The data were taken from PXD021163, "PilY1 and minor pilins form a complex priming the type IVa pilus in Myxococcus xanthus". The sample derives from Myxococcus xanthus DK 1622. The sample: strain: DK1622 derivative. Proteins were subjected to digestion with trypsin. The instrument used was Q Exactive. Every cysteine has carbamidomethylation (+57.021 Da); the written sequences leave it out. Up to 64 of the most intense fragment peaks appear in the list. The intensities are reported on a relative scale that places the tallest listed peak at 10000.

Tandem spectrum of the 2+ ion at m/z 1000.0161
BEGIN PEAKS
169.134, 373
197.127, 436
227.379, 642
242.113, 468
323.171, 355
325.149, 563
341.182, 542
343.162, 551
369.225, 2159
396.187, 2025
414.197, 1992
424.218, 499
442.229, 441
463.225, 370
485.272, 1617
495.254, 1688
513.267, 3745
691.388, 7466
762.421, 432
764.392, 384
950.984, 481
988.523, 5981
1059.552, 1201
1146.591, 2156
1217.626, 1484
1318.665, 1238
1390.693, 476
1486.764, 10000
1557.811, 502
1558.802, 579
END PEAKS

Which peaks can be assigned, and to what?
a(2)	169.13
b(2)	197.13
internal PSG	242.11
b(4)-H2O	323.17
b(4)	341.18
internal PSGT	343.16
y(3)	369.23
internal PSGTA	414.20
b(5)-H2O	424.22
b(5)	442.23
a(6)	485.27
b(6)-H2O	495.25
b(6)	513.27
y(7)	691.39
b(9)-H2O	764.39
y(10)	988.52
y(11)	1059.55
y(12)	1146.59
y(13)	1217.63
y(14)	1318.67
y(16)	1486.76
y(17)	1557.81
y(17) 13C	1558.80

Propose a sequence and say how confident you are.
VPSGTAPATASAPAEPPGAPPR
Match confidence: secure

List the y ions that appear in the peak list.
y3, y7, y10, y11, y12, y13, y14, y16 and y17.

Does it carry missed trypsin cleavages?
None present.